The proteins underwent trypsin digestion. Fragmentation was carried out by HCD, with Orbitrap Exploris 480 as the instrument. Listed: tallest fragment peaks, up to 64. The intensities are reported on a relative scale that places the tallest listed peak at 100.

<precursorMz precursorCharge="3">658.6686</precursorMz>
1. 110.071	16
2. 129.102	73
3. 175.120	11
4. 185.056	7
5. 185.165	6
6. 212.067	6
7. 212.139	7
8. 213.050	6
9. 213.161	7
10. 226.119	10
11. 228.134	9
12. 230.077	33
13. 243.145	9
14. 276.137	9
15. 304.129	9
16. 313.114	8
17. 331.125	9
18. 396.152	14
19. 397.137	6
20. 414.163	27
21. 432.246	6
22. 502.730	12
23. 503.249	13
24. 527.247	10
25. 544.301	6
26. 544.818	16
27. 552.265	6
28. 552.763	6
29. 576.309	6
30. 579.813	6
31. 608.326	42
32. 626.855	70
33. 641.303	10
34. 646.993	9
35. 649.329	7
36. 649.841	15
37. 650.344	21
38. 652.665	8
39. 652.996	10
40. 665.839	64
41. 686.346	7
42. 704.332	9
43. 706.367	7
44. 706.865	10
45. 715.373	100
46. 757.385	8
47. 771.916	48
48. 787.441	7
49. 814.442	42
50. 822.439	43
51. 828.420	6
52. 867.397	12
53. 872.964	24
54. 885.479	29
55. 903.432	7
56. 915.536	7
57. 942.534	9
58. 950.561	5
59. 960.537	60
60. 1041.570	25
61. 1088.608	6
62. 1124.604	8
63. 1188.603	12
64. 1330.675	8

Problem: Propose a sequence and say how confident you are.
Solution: DNTTIVN(deam)GAGDKQNIKER (confidence 99%)

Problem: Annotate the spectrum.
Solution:
y1 175.120
internal-IV-CO 185.165
b2-H2O 212.067
b2-NH3 213.050
internal-IV 213.161
internal-NI 228.134
b2 230.077
b3-H2O 313.114
b3 331.125
b4-H2O 414.163
b5-H2O 527.247
y9(2+) 544.301
y10(2+) 579.813
y11(2+) 608.326
precursor-H2O(3+) 652.665
precursor-NH3(3+) 652.996
y12(2+) 665.839
y13-H2O(2+) 706.367
y13-NH3(2+) 706.865
y13(2+) 715.373
y14(2+) 771.916
y6 787.441
y15(2+) 822.439
y16(2+) 872.964
y7 915.536
y12 1330.675

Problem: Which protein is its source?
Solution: Chaperonin GroEL (groL, A0A139LU47, Bacteroides intestinalis), residues 328 to 345.